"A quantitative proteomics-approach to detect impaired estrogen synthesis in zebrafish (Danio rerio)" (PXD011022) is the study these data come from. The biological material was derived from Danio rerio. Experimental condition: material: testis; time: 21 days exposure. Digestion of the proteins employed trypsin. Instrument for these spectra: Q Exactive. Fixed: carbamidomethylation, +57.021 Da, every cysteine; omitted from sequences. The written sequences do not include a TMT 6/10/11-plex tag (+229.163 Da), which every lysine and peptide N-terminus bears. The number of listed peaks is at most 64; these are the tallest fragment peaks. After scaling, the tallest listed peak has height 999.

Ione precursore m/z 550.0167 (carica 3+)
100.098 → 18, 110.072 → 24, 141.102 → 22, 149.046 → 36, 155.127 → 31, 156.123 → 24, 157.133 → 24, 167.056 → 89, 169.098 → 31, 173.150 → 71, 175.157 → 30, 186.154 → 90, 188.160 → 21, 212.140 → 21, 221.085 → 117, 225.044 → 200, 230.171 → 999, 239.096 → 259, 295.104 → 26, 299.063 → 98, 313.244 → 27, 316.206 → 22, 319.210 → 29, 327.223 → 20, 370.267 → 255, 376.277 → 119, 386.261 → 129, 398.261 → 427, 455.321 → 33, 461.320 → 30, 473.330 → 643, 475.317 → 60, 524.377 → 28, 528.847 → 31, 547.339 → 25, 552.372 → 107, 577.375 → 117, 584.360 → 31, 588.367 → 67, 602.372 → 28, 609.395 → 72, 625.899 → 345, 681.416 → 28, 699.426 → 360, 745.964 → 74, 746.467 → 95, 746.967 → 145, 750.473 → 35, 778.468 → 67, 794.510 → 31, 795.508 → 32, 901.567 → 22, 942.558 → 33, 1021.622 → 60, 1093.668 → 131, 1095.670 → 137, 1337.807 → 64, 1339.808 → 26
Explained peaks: 376.277 y1 +K | 473.330 y2 +P | 602.372 y3 +E | 699.426 y4 +P | 528.847 y5^2 +K | 577.375 y6^2 +P | 625.899 y7^2 +P | 327.223 b1 +P | 398.261 b2 +A | 475.317 b5^2 +PPK | 588.367 b7^2 +PE | 455.321 y2-H2O | 584.360 y3-H2O | 681.416 y4-H2O | 370.267 a2 | 141.102 int AP-CO | 169.098 int AP | 552.372 int PPK | 778.468 int PPKPE | 230.171 cleaved tag
Matches: {"PAPPKPEPK": 0.99}
Modified residues: only the fixed ones
Elemental formula: C69[13C]12H133N14[15N]3O18
Precursor error: -2.8 ppm
Explained intensity: 61%
Backbone bonds with an ion: 8 of 8
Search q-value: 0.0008
Precursor neutral mass: 1647.028 Da
Residues whose order the peaks leave open: none